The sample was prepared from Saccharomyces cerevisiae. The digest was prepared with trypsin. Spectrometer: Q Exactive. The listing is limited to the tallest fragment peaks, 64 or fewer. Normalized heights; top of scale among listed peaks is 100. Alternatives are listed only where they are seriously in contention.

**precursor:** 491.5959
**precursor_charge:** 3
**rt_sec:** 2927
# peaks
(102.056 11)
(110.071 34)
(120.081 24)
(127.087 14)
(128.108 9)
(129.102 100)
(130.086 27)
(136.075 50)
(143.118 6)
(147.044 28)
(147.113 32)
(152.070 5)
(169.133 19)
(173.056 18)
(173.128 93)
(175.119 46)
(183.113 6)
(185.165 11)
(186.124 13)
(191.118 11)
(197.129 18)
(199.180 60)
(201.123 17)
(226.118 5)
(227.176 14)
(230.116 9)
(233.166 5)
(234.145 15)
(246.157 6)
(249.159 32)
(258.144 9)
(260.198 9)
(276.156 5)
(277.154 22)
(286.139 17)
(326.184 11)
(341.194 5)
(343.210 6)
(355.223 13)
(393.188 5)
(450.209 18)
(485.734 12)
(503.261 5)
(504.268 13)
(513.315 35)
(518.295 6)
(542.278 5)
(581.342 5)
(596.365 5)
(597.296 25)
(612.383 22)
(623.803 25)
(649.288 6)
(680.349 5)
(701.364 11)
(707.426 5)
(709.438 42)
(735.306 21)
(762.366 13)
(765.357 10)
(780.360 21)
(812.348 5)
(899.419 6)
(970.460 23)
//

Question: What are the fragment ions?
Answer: 147.113 = y1 +K, 276.156 = y2 +E, 518.295 = y4 +NK, 762.366 = y6 +ED, 899.419 = y7 +H, 450.209 = y7²⁺, 970.460 = y8 +A, 485.734 = y8²⁺, 542.278 = y9²⁺ +L, 623.803 = y10²⁺ +Y, 680.349 = y11²⁺ +I, 227.176 = b2 +II, 129.102 = y1-H2O, 130.086 = y1-NH3, 258.144 = y2-H2O, 199.180 = a2, 102.056 = Imm-E, 110.071 = Imm-H, 136.075 = Imm-Y

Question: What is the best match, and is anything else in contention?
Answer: IIYLAHEDNKEK
How sure: 99%
Other possibilities: none in contention

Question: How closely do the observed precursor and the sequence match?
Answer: The error is -0.8 ppm relative to the theoretical m/z of 491.5963.

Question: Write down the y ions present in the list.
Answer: y1, y2, y4, y6, y7, y8, y9, y10 and y11.

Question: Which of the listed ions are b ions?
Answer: b2.